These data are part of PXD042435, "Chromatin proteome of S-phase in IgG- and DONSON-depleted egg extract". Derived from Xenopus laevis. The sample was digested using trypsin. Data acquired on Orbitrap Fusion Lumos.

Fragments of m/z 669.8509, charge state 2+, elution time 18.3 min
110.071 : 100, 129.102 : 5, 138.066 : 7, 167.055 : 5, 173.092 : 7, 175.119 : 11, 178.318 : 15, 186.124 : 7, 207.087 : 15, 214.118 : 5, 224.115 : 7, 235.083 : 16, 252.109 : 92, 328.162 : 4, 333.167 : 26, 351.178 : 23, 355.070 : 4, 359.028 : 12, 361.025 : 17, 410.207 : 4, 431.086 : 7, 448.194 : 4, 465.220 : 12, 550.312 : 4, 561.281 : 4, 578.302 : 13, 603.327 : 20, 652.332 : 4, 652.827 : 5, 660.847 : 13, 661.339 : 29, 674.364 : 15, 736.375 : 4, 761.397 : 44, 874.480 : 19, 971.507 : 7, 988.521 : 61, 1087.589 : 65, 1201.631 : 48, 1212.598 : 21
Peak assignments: y1 +R at 175.119, y5 at 603.327, y6 +A at 674.364, y7 +S at 761.397, y8 +L at 874.480, y9 +N at 988.521, y10 +V at 1087.589, y11 +N at 1201.631, b2 +HN at 252.109, b3 +V at 351.178, b4 +N at 465.220, b5 +L at 578.302, b7 +SA at 736.375, b2-NH3 at 235.083, b4-NH3 at 448.194, b5-NH3 at 561.281, a2 at 224.115, a5 at 550.312, precursor-H2O^2 at 660.847, precursor-NH3^2 at 661.339, internal-NV-CO at 186.124, internal-NV at 214.118, internal-NVN at 328.162, imm. H at 110.071
Interpretation: HNVNLSAPIMSR
How sure: very strong, 99%
PTMs: none; Theoretical neutral mass: 1337.6874 Da; Precursor mass error: -0.1 ppm; Residues whose order the peaks leave open: P8-S11